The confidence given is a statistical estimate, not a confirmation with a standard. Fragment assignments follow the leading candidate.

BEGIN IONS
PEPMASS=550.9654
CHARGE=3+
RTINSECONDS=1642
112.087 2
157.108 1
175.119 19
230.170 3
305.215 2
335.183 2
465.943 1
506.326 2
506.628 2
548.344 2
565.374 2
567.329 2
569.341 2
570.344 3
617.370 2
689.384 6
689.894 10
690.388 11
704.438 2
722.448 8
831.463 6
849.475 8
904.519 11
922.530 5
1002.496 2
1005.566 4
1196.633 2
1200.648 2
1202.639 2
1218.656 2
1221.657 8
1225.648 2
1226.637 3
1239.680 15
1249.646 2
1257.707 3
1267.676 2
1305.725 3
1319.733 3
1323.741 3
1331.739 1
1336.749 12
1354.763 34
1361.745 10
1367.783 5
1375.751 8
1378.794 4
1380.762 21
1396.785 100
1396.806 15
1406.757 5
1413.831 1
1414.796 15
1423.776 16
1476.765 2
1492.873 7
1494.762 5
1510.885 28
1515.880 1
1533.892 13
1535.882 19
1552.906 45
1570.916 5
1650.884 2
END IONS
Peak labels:
175.119 y(1)
722.448 y(3)
548.344 b(2)
1361.745 b(6)
1476.765 b(7)
157.108 y(1)-H2O
704.438 y(3)-H2O
1005.566 y(6)-H3PO4
617.370 b(3)-H3PO4
831.463 b(5)-H3PO4
1378.794 b(7)-H3PO4
689.894 b(7)-H3PO4++
1650.884 precursor
112.087 Imm-R-NH3
305.215 whole tag
Putative peptide: [+304.2071]-SRS[+79.9663]VDK[+304.2071]DR (0.90)
Formula: C53[13C]14H118N17[15N]4O24P
Calculated monoisotopic mass: 1649.8747 Da
Mass error: -0.2 ppm
Share of listed intensity explained: 14%
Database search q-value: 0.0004
Source protein: Arginine/serine-rich protein PNISR (Pnisr, A2AJT4)
Residues: 670-677
Taxon: Mus musculus

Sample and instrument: Sampled organism(s): Mus musculus. Peptides were produced with trypsin as the protease. Mass spectrometer used: Orbitrap Fusion Lumos.